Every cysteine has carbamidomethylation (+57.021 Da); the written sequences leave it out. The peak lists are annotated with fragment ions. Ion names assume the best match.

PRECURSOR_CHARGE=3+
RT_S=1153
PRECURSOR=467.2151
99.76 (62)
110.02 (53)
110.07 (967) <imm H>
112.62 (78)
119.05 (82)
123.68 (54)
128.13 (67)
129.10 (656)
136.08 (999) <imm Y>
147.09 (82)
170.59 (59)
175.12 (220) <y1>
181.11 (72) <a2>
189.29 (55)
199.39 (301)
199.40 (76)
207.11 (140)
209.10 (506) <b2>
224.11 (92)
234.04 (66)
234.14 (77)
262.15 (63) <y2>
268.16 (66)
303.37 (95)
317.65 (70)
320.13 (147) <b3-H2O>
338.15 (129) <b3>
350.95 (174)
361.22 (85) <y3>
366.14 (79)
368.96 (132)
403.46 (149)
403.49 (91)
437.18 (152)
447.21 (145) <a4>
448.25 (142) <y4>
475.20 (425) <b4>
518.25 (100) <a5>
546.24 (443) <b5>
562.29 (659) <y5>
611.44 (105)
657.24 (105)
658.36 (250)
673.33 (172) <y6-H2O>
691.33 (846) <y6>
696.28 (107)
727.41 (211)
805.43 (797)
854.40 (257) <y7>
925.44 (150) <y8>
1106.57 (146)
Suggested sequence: HAEHAYENSVSR [confident, 99%]
Mods: none
Elemental formula: C58H86N20O21
Matched intensity: 58%
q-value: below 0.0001
From protein: Transformer-2-related (G4VMJ2)
Location: 23-34
Organism: Schistosoma mansoni

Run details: Biological source: Schistosoma mansoni. Reanalysis of shotgun proteomics data from dissected esophageal fragments of adult Schistosoma mansoni worms, aimed at characterising esophageal gland proteins (such as MEG proteins) as potential vaccine antigens. The original design compared esophageal fragments with the posterior male body as a reference proteome. Sample conditions: material: esophageal fragment of adult worm; time: adult, 45 days after mouse infection. The enzyme used for digestion was trypsin. Measured on Q Exactive HF.